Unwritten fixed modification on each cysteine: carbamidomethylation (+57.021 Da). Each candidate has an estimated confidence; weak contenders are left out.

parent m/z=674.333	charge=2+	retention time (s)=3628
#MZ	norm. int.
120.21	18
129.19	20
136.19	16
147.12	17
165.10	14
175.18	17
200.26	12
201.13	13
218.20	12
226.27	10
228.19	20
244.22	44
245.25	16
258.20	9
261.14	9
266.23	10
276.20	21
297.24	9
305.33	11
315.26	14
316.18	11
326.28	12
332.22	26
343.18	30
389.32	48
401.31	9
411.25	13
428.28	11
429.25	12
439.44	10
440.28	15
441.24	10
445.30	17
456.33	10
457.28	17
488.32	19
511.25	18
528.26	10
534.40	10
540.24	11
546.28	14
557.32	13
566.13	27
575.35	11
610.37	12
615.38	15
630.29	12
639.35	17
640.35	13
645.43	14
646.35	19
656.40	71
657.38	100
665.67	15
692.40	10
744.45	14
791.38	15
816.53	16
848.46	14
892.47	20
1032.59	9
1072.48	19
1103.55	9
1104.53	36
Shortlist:
1) [+26.0157]-SNDLTVNCLTGK, probability 80%
2) something unlisted, probability 20%
Neutral mass: 1346.651 Da
Marked peaks: y1-H2O (129.19) | y1 (147.12) | b2 (228.19) | y3 (305.33) | a3 (315.26) | b3 (343.18) | y4-NH3 (401.31) | a4 (428.28) | b4 (456.33) | b5-NH3 (540.24) | b5 (557.32) | b6-NH3 (639.35) | b6 (656.40) | prec-H2O^2+ (665.67) | y6 (692.40) | y7 (791.38) | y8 (892.47) | y10-NH3 (1103.55)

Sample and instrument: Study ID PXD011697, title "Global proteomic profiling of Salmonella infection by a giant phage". Sampled organism(s): Salmonella phage SPN3US. Sample details: material: cells; medium: M9CA medium with glucose. Cleaved with trypsin. The mass spectrometer used for acquisition was Orbitrap Fusion Lumos. Low-resolution MS/MS; allow 0.5 m/z on fragment masses.